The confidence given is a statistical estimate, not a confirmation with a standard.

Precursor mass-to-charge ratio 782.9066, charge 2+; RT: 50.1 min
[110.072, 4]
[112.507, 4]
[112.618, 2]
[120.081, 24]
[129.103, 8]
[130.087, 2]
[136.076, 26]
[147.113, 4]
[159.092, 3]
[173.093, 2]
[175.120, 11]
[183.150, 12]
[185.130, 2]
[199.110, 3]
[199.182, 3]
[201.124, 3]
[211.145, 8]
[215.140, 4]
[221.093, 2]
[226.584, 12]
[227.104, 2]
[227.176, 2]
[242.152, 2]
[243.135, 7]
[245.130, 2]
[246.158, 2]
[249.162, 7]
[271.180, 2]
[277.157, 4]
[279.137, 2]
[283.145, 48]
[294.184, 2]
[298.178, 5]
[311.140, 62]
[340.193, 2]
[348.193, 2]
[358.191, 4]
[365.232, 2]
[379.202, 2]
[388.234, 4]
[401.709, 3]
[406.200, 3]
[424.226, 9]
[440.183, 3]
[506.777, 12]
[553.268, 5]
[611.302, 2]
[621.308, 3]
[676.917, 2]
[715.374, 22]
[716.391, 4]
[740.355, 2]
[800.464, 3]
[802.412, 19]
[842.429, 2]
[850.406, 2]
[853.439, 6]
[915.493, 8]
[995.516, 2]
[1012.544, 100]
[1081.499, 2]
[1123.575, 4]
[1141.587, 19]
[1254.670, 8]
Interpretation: FYIQ(+0.98)PLSPTEAAAR
Confidence: very high, 99%
Molecular formula: C72H109N17O22; Theoretical neutral mass: 1563.7933 Da; Bonds covered: 9 of 13; Residues whose order the peaks leave open: F1-Y2, P8-E10
Matched peaks:
m/z 120.08: imm F
m/z 136.08: imm Y
m/z 175.12: y1+
m/z 183.15: internal PL-CO
m/z 199.11: internal PT
m/z 201.12: internal LS
m/z 211.15: internal PL
m/z 215.14: internal IQ(+0.98)-CO
m/z 227.10: internal Q(+0.98)P
m/z 243.14: internal IQ(+0.98)
m/z 246.16: y2+
m/z 249.16: internal YI-CO
m/z 277.16: internal YI
m/z 283.15: a2+
m/z 298.18: internal PLS
m/z 311.14: b2+
m/z 358.19: y7++
m/z 388.23: y4+
m/z 401.71: y8++
m/z 406.20: internal YIQ(+0.98)
m/z 424.23: b3+
m/z 506.78: y10++
m/z 553.27: b4+
m/z 715.37: y7+
m/z 802.41: y8+
m/z 915.49: y9+
m/z 995.52: y10-NH3+
m/z 1012.54: y10+
m/z 1123.58: y11-H2O+
m/z 1141.59: y11+
m/z 1254.67: y12+

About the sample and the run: The sample was prepared from Arabidopsis thaliana. Thylakoid proteins reduced (TCEP), alkylated (iodoacetamide), trypsin in-solution digest, C18 desalting; nano-LC (Ultimate 3000, PepMap C18) on Orbitrap Exploris 240 with a long acetonitrile gradient; 15N metabolic labelling for turnover. Sample conditions: strain: Col-0; genotype: wild type; treatment: 15N metabolic labelling. The digestion used trypsin. Run on Orbitrap Exploris 240, fragmented with HCD.